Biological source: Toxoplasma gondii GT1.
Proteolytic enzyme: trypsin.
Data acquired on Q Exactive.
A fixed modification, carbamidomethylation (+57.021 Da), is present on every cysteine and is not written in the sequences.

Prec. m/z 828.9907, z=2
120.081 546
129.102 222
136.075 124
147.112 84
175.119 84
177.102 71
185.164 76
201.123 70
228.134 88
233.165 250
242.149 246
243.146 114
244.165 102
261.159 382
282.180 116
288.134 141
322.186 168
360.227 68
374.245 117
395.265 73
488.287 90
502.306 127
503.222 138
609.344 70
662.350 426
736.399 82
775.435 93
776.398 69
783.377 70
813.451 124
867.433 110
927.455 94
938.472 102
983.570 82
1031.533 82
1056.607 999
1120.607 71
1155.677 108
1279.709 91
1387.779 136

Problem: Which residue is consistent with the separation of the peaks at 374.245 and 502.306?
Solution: That is a gap of 128.061, so it matches glutamine (Q) (residue mass 128.059).

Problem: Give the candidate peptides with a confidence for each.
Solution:
1. FLIQVPALLPSSFPK - very high

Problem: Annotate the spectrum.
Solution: 1056.607 y10, 120.081 immonium F, 662.350 y6, 261.159 b2, 233.165 a2, 242.149 int(IQ), 129.102 y1-H2O, 502.306 b4, 374.245 b3, 282.180 int(PAL), 243.146 b2-H2O, 1155.677 y11, 244.165 y2, 775.435 y7, 228.134 int(QV), 147.112 y1, 395.265 int(PALL)